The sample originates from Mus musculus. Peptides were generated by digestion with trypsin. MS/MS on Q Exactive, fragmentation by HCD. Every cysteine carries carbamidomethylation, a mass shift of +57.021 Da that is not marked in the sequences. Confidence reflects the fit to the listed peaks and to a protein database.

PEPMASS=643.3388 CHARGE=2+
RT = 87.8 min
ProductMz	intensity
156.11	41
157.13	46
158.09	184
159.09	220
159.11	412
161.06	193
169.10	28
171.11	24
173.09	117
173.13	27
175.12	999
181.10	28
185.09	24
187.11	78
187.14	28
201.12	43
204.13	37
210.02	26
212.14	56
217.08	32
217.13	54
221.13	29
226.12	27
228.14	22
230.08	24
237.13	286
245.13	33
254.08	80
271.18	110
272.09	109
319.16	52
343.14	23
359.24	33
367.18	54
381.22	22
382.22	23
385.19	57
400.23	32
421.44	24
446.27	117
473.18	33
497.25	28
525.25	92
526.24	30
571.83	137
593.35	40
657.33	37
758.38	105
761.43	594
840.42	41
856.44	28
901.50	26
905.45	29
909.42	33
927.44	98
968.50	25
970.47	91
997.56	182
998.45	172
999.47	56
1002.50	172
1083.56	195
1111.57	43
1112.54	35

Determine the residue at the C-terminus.
Arginine (R).

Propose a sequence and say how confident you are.
[Formyl]-DQPRPAFSAIR
Assignment confidence: very likely

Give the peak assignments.
175.12 → y1 +R
359.24 → y3 +AI
446.27 → y4 +S
593.35 → y5 +F
761.43 → y7 +PA
381.22 → y7++
571.83 → y10++ +QPR
272.09 → b2 +[Formyl]-DQ
525.25 → b4 +PR
927.44 → b8
998.45 → b9 +A
1111.57 → b10 +I
158.09 → y1-NH3
271.18 → y2-NH3
997.56 → y9-NH3
254.08 → b2-H2O
909.42 → b8-H2O
497.25 → a4
169.10 → int. PA
226.12 → int. QP

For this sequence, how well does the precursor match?
Error in ppm: +4.3 (calculated m/z 643.3360).

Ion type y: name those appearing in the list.
y1, y3, y4, y5, y7 and y10.

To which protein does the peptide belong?
Complement C1q subcomponent subunit A (C1qa, P98086), residues 111 to 121.